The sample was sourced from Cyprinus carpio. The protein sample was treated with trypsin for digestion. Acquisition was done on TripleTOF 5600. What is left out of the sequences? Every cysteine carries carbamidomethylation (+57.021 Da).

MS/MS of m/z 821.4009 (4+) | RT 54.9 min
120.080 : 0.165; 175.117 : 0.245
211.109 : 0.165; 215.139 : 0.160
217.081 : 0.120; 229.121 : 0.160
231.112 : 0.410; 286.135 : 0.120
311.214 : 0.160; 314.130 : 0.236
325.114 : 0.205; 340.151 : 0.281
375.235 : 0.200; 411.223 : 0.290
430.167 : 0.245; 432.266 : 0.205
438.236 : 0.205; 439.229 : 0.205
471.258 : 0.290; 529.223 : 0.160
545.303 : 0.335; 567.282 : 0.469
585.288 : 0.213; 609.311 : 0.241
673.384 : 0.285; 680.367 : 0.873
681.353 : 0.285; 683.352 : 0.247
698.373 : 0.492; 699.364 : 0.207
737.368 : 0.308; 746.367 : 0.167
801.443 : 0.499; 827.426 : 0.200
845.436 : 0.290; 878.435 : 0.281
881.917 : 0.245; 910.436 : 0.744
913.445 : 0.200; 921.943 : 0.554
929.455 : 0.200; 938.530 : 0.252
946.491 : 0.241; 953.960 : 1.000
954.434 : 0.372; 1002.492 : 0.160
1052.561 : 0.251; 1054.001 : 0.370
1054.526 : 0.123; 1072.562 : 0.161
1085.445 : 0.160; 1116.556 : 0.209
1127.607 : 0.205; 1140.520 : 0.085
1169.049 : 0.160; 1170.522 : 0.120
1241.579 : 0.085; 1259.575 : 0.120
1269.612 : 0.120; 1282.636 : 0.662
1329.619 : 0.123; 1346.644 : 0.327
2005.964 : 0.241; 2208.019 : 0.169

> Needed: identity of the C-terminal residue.
The residue is arginine (R).

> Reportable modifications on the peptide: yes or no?
Yes. Modification list: oxidation on M26.

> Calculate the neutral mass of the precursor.
Take the m/z, subtract 1.00728, multiply what remains by 4, and you get 3281.574 Da.

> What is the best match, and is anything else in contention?
#1 QVEVELFTETTVSGSSEITENHKQSM(+15.99)SLR (0.99)

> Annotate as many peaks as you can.
- 120.08: immonium F
- 175.12: y(1)
- 211.11: b(2)-NH3
- 215.14: IT internal
- 217.08: SE internal
- 340.15: b(3)-NH3
- 375.24: y(3)
- 438.24: b(4)-H2O
- 545.30: y(5)-CH4SO
- 567.28: b(5)-H2O
- 585.29: b(5)
- 609.31: y(5)
- 680.37: b(6)-H2O
- 681.35: b(6)-NH3
- 698.37: b(6)
- 737.37: y(6)
- 827.43: b(7)-H2O
- 845.44: b(7)
- 878.44: y(16)-CH4SO++
- 881.92: y(15)++
- 910.44: y(16)++
- 929.46: b(8)-NH3
- 946.49: b(8)
- 953.96: y(17)++
- 1052.56: y(9)-CH4SO
- 1054.00: y(19)++
- 1116.56: y(9)
- 1169.05: y(21)++
- 1329.62: y(11)-NH3
- 1346.64: y(11)
- 2005.96: y(18)
- 2208.02: y(20)

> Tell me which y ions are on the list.
y1, y3, y5, y6, y9, y11, y15, y16, y17, y18, y19, y20 and y21.

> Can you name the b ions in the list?
b5, b6, b7 and b8.

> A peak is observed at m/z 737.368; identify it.
What appears at m/z 737.368 is y(6), namely the last 6 residues (QSMSLR), charge 1+.